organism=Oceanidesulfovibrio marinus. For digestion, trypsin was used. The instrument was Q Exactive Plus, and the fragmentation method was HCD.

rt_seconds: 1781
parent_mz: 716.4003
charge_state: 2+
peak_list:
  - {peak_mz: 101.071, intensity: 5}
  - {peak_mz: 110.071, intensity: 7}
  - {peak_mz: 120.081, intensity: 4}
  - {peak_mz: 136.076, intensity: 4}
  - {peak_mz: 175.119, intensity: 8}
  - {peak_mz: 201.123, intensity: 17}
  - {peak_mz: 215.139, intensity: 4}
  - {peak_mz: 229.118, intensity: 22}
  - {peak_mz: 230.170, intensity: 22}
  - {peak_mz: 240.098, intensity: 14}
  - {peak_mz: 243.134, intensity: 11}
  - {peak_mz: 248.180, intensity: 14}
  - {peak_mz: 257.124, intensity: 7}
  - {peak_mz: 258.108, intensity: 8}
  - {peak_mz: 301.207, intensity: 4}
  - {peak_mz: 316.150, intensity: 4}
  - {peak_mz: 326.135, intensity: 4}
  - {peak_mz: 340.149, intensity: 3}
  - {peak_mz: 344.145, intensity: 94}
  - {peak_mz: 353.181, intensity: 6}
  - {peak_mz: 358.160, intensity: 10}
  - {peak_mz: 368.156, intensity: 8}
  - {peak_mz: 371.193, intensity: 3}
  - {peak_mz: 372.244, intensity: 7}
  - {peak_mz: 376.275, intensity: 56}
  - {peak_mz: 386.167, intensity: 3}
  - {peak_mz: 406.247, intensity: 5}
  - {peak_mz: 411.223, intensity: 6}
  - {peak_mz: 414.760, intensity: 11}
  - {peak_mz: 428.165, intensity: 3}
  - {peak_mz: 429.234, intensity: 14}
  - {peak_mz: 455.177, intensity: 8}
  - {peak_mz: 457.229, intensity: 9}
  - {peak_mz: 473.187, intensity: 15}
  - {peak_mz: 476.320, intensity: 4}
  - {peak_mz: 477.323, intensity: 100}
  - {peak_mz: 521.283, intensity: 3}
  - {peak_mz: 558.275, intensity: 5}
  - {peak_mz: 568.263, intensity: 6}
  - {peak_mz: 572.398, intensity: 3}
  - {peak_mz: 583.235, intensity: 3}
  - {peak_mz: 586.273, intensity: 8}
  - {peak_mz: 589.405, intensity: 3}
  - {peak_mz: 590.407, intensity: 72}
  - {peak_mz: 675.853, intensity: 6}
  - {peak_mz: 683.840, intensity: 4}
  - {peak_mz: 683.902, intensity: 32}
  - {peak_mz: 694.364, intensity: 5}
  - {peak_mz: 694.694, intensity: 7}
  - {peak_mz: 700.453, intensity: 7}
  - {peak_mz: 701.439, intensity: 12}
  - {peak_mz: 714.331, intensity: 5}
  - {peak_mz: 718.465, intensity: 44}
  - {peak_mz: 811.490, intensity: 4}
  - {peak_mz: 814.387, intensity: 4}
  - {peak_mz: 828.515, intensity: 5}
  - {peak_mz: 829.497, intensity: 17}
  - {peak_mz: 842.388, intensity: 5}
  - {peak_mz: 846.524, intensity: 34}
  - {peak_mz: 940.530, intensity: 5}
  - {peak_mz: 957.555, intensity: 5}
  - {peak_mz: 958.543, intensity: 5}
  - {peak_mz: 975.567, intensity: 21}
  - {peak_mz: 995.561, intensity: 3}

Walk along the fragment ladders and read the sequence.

The precursor appears at m/z 716.4003 with charge 2+; its neutral mass is 1430.786 Da.

The y series is read from the C-terminus and starts from water plus a proton (19.018):
y1 376.275: +357.257 = K(+229.16)
y2 477.323: +101.048 = T
y3 590.407: +113.084 = L/I
y4 718.465: +128.058 = Q
y5 846.524: +128.059 = Q
y6 975.567: +129.043 = E
Remainder from the last y ion to MH+: 456.23 = an unassigned stretch

b series, read from the N-terminus, starting from a proton (1.007):
b2 229.118: +228.111 = a gap (could be D + L/I, or E + V, or M + P, in either order)
b3 344.145: +115.027 = D
b4 457.229: +113.084 = L/I
b5 586.273: +129.044 = E
b6 714.331: +128.058 = Q
b7 842.388: +128.057 = Q
Delta mass, final b ion to full peptide (MH+ minus water): 571.39 = an unassigned stretch

So far the sequence reads <228.111>DLEQQLTK(tmt), with masses in place of the unread parts. L = Leu or Ile.

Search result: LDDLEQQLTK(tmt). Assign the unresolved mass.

228.111: LD, 228.111 by calculation
The peptide's calculated mass is 1430.782 Da.

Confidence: confident
Identified fragments: y2 at 477.323, b3 at 344.145, y3 at 590.407, y1 at 376.275, y4 at 718.465, y5 at 846.524, cleaved tag at 230.170, b2 at 229.118, y6 at 975.567, y5-NH3 at 829.497, a2 at 201.123, int(DDLE) at 473.187, a4 at 429.234, int(EQ-H2O) at 240.098, y4-NH3 at 701.439, y5-H2O 2+ at 414.760, int(LE) at 243.134, int(DLE) at 358.160, b4 at 457.229, b5 at 586.273, int(EQQ-H2O) at 368.156, int(EQ) at 258.108, y4-H2O at 700.453, int(QQ) at 257.124, b5-H2O at 568.263, int(LEQ-H2O) at 353.181, imm(Q) at 101.071, b7 at 842.388, a5 at 558.275, b6 at 714.331, y6-NH3 at 958.543, y5-H2O at 828.515, y6-H2O at 957.555, int(LT) at 215.139, a3 at 316.150, b3-H2O at 326.135, y3-H2O at 572.398, int(DLE-H2O) at 340.149, int(EQQ) at 386.167, int(LEQ) at 371.193